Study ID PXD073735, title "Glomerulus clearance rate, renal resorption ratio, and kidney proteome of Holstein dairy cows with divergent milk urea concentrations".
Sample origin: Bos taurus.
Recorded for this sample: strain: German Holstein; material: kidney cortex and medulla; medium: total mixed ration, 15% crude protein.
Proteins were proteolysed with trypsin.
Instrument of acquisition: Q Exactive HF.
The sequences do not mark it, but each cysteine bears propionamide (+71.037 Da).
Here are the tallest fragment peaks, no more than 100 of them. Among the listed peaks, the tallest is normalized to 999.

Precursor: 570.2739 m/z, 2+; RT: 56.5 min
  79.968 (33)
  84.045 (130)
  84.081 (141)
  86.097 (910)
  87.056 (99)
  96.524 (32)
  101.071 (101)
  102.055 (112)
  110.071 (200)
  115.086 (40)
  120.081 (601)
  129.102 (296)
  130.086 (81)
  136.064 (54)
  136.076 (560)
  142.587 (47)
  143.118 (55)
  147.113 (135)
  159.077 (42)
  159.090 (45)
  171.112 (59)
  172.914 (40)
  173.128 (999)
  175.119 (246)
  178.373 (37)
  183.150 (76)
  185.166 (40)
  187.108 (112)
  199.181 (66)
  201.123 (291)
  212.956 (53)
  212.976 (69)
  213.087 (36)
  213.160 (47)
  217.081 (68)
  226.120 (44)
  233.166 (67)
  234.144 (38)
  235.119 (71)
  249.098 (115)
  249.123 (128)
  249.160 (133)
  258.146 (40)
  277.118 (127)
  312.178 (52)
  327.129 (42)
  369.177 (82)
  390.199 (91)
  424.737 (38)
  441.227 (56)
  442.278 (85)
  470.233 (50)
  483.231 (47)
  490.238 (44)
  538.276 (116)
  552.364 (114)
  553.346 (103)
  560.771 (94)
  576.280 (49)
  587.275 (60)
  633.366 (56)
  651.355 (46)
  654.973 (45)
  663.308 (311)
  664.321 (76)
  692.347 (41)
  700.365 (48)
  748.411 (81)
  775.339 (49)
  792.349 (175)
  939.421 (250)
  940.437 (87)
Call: SLFESWNEK
P(correct): 0.99
Modifications: none; Elemental formula: C52H74N12O17; Intensity explained: 56%; Backbone bonds with an ion: 6 of 8; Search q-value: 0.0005; From protein: glutamate carboxypeptidase II (FOLH1, F1MUP1); Position in protein: 496-504; Organism: Bos taurus; Order not fixed by the main ion series: S1-L2, N7-E8
Fragment assignments: 147.11 [y1]; 390.20 [y3]; 576.28 [y4]; 663.31 [y5]; 792.35 [y6]; 939.42 [y7]; 201.12 [b2]; 129.10 [y1-H2O]; 130.09 [y1-NH3]; 258.15 [y2-H2O]; 173.13 [a2]; 217.08 [int(ES)]; 249.12 [int(FE-CO)]; 277.12 [int(FE)]; 84.05 [Imm-E-H2O]; 84.08 [Imm-K-NH3]; 86.10 [Imm-L/I]; 87.06 [Imm-N]; 102.06 [Imm-E]; 120.08 [Imm-F]; 159.09 [Imm-W]